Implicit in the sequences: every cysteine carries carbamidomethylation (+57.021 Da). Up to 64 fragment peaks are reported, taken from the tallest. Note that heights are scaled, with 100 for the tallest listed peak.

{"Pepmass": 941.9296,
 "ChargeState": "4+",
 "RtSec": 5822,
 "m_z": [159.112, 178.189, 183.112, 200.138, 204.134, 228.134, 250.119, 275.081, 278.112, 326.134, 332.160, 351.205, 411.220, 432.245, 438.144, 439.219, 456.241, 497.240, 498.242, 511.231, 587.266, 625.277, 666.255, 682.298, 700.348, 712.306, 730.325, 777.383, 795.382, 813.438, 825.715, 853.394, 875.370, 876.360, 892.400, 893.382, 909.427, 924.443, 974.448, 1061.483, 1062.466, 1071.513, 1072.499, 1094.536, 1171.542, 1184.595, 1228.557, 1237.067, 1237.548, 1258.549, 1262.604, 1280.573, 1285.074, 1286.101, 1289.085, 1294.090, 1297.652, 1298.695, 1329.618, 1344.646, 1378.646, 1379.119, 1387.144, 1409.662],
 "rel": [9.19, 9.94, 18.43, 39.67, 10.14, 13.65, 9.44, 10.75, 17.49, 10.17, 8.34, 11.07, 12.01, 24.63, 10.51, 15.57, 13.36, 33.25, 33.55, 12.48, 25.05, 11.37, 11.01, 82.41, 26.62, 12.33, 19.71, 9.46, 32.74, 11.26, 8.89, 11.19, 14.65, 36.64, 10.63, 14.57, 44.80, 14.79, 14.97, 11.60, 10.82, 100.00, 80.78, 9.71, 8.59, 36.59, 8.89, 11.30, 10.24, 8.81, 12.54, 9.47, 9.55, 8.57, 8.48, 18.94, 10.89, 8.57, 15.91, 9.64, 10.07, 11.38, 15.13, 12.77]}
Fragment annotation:
ion	m/z
y2	204.13
y3	351.21
y4	511.23
y5	625.28
y6	682.30
y7	795.38
y8	909.43
y9	1072.50
y10	1171.54
y12	1329.62
y24(2+)	1294.09
y26(2+)	1387.14
b2	228.13
b4	456.24
b6	730.33
b7	893.38
y8-17	892.40
y24-18(2+)	1285.07
y26-17(2+)	1378.65
b3-17	326.13
b4-17	439.22
b6-18	712.31
b7-18	875.37
b7-17	876.36
b8-18	974.45
b9-18	1061.48
b9-17	1062.47
b24-17(2+)	1289.09
a2	200.14
int. NY-28	250.12
int. CN	275.08
int. NY	278.11
int. CNY	438.14
Candidates: {"QVDLCNYVSVN(+0.98)GATAHPHIENDGTVYNIGNCFGK": "45%", "QVDLCNYVSVNGATAHPHIEN(+0.98)DGTVYNIGNCFGK": "30%"}
The fragments leave the site open.

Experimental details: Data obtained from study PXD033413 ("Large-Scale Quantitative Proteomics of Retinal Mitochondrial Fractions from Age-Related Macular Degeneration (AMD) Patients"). The sample comes from Homo sapiens. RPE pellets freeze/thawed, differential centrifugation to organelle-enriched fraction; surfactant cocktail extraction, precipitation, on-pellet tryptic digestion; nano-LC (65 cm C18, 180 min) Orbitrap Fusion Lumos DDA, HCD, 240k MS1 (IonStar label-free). Experimental condition: material: retinal pigment epithelium, organelle-enriched fraction; clinical group: early AMD (Minnesota Grading System stage 2). The proteins underwent trypsin digestion. Which instrument? Orbitrap Fusion Lumos.